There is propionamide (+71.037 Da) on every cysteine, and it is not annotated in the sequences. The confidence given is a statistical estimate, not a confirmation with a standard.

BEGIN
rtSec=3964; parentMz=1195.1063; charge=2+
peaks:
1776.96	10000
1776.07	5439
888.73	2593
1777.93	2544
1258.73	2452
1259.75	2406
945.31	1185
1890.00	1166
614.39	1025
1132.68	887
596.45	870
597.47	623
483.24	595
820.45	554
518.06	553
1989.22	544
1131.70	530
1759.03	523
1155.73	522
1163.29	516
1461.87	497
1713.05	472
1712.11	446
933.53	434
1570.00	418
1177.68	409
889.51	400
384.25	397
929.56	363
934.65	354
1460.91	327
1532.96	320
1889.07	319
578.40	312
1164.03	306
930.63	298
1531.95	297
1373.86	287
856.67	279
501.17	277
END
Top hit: SGGTVVIPM[+15.9949]ASDPDIINGAFANVK, probability 0.90
Mods: oxidation on M9
Chemical formula: C104H169N27O35S
Theoretical neutral mass: 2388.1995 Da
Precursor mass error: -0.6 ppm
Intensity explained: 51%
Cleavages seen: 9 of 23
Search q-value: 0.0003
Species: Clostridioides difficile
Neutral mass: 2388.198 Da
Order not shown by the fragments: S1-V6, P8-M9, P13-I15, N17-A19, F20-K24
What each peak is:
384.25 b5-H2O
483.24 b6-H2O
501.17 b6
578.40 y5
596.45 b7-H2O
614.39 b7
820.45 y8
888.73 y17 2+
929.56 b10
933.53 y9
945.31 y18 2+
1131.70 b12
1258.73 y12
1259.75 y12 isotope
1373.86 y13
1460.91 y14
1531.95 y15
1532.96 y15 isotope
1570.00 b16
1759.03 y17-NH3
1776.07 y17
1889.07 y18

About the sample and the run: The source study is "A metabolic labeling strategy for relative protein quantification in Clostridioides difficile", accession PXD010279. The sample was prepared from Clostridioides difficile 630. Recorded for this sample: strain: 630Δerm; material: cells; extract: cytosolic protein fraction; medium: brain heart infusion (BHI) complex medium; time: late exponential phase; internal standard: 15N-labelled cells grown on 15N-CDCM. The proteins underwent trypsin digestion. Acquired on LTQ Orbitrap Velos with CID. Fragment tolerance: 0.5 m/z.